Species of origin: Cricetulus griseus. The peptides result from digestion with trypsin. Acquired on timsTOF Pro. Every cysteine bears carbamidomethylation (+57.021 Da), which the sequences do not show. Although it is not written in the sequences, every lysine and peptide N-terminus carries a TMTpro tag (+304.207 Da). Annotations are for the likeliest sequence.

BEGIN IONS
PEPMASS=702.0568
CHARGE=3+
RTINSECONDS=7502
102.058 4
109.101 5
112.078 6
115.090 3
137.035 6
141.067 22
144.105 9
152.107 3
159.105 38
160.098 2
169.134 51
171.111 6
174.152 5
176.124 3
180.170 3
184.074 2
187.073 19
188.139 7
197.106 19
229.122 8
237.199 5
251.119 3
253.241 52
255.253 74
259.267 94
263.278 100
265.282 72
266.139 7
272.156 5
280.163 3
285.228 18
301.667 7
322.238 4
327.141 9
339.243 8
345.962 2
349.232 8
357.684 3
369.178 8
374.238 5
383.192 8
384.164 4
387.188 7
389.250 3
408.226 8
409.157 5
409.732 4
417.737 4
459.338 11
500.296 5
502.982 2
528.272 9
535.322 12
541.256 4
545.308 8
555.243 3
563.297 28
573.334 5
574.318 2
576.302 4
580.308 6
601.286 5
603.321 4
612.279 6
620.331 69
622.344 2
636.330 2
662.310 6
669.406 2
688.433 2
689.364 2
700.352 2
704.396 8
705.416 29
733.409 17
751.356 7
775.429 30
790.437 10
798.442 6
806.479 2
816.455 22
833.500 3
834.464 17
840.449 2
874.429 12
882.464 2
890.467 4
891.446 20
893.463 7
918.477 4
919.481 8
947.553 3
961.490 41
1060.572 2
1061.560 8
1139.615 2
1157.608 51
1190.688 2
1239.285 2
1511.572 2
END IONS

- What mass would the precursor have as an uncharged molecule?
  2103.149 Da, from (m/z − 1.00728) × 3.

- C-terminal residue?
  R (arginine).

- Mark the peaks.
  y3+ +TLR	389.250
y6+ +SVE	704.396
y7+ +A	775.429
y8+ +D	890.467
y9+ +A	961.490
y10+ +V	1060.572
y11+ +P	1157.608
b4+	620.331
b5+ +I	733.409
b6+ +T	834.464
b7+ +L	947.553
y11-H2O+	1139.615
b3-H2O+	545.308
b6-H2O+	816.455
a3+	535.322
a5+	705.416
internal PVAD	383.192
internal ASVE	387.188

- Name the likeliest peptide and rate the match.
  {"NGSGITLPVADASVETLR": "high, 99%"}